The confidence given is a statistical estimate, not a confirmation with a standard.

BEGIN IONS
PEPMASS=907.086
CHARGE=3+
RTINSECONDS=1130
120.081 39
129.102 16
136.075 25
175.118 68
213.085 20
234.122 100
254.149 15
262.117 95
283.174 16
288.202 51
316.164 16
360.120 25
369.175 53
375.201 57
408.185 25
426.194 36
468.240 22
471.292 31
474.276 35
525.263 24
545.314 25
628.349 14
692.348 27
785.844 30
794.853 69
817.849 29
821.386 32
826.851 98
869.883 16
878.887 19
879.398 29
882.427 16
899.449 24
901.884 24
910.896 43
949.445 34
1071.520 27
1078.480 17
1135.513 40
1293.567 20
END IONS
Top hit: NFIGPGVDVPAPDM(ox)GTGEQEM(ox)AWIR 99%
PTMs: oxidation on M14 and oxidation on M21; Chemical formula: C118H179N31O39S2; Explained intensity: 78%; Cleavages seen: 14 of 24; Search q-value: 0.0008; Protein: Glutamate dehydrogenase, mitochondrial (gluD, Q54KB7); Location: 168-192; Species: Dictyostelium discoideum; Neutral mass: 2718.236 Da; Order not fixed by the main ion series: N1-F2, G4-V9, P10-A11, P12-M14, G15-T16
Matched peaks:
175.12 → y1 +R
288.20 → y2 +I
474.28 → y3 +W
545.31 → y4 +A
692.35 → y5 +M(ox)
821.39 → y6 +E
949.45 → y7 +Q
1078.48 → y8 +E
1135.51 → y9 +G
1293.57 → y11 +GT
826.85 → y14++ +PDM(ox)
910.90 → y16++ +PA
262.12 → b2 +NF
375.20 → b3 +I
899.45 → b9
628.35 → y5-CH4SO
794.85 → y14-CH4SO++
817.85 → y14-H2O++
901.88 → y16-H2O++
882.43 → b9-NH3
234.12 → a2
213.09 → int PD
254.15 → int PGV
360.12 → int PDM(ox)
369.18 → int PGVD
468.24 → int PGVDV
120.08 → Imm-F

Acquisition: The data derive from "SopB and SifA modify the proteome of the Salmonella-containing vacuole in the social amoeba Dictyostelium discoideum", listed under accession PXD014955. Species in the dataset: Dictyostelium discoideum and Salmonella enterica subsp. enterica serovar Typhimurium str. 14028S. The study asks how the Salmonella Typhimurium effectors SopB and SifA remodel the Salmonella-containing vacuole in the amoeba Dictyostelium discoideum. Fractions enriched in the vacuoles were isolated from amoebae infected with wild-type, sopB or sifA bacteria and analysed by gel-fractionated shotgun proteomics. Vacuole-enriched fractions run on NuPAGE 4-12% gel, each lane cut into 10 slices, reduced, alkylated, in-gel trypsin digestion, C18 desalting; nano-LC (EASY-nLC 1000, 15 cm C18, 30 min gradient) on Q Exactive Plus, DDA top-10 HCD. Cleavage enzyme: trypsin. Precursors were fragmented using HCD.